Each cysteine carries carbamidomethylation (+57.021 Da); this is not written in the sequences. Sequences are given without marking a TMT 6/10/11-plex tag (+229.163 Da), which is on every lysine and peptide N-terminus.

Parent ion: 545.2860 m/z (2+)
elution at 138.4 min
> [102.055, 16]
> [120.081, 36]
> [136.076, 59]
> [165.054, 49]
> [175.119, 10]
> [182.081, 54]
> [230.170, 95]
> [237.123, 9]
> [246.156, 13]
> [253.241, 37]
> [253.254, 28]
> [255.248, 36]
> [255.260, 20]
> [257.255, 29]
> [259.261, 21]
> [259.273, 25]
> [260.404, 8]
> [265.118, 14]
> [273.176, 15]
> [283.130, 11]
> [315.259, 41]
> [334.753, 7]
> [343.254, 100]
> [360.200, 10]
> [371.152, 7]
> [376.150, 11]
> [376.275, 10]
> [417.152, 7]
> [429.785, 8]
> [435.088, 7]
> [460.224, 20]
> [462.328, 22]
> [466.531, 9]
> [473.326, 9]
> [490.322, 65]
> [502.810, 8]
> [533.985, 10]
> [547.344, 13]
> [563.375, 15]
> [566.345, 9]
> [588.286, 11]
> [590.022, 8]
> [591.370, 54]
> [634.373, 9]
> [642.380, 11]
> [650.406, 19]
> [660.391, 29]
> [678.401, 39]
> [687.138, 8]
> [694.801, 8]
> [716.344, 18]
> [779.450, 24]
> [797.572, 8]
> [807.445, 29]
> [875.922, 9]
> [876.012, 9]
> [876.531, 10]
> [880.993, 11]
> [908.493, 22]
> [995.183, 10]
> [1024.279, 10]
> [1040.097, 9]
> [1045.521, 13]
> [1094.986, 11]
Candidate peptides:
- LFTSETY	99%
PTMs: only the fixed ones | Molecular formula: C48[13C]4H77N8[15N]O16 | Theoretical neutral mass: 1088.5593 Da | Protein match: VWFD domain-containing protein (MGAL_10B092382A, A0A8B6HNF8) | Neutral mass: 1088.557 Da | Specificity: one end was not made by the enzyme
Annotated peaks:
- E immonium, 102.055
- F immonium, 120.081
- Y immonium, 136.076
- y1+, 182.081
- cleaved tag, 230.170
- y2-H2O+, 265.118
- y2+, 283.130
- a1+, 315.259
- b1+, 343.254
- a2+, 462.328
- b2+, 490.322
- a3+, 563.375
- b3+, 591.370
- a4+, 650.406
- b4-H2O+, 660.391
- b4+, 678.401
- a5+, 779.450
- b5+, 807.445
- b6+, 908.493

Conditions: Origin (species): Mytilus galloprovincialis. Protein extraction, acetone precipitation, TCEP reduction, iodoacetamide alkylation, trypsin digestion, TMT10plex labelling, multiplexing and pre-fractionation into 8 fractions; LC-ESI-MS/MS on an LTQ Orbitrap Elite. The sample: material: oocytes; multiplexed conditions: seawater control, DMSO 1.5 M, ethylene glycol 1.5 M, each cryoprotectant with flash freezing or monitored slow freezing; fraction: 3. The proteins had been digested by trypsin. Note that the instrument was LTQ Orbitrap Elite.